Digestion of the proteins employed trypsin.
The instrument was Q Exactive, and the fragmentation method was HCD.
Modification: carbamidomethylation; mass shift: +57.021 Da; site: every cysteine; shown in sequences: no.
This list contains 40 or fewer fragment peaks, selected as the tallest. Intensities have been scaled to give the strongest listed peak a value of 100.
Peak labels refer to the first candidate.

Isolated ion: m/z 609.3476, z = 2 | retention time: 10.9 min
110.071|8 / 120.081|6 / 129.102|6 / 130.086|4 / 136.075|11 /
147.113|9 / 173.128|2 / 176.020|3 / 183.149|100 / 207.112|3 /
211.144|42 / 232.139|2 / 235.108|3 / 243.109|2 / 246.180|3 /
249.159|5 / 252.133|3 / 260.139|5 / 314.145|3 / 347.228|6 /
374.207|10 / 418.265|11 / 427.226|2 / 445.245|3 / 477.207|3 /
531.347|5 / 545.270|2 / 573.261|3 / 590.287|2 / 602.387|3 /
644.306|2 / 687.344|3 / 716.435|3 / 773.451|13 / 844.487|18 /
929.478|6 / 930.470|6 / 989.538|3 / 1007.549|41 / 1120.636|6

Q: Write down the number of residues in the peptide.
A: It contains 12 residues.

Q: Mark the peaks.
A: 147.11 -> y1 +K; 246.18 -> y2 +V; 347.23 -> y3 +T; 418.27 -> y4 +A; 531.35 -> y5 +I; 602.39 -> y6 +A; 716.44 -> y7 +N; 773.45 -> y8 +G; 844.49 -> y9 +A; 1007.55 -> y10 +Y; 1120.64 -> y11 +I; 211.14 -> b2 +PI; 374.21 -> b3 +Y; 445.25 -> b4 +A; 687.34 -> b7 +GNA; 129.10 -> y1-H2O; 130.09 -> y1-NH3; 989.54 -> y10-H2O; 183.15 -> a2; 207.11 -> internal YA-CO; 235.11 -> internal YA; 243.11 -> internal AGN; 314.15 -> internal AGNA; 136.08 -> immonium Y

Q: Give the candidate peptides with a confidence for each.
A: PIYAGNAIATVK (prob. 0.99)

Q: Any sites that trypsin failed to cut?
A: The peptide contains none.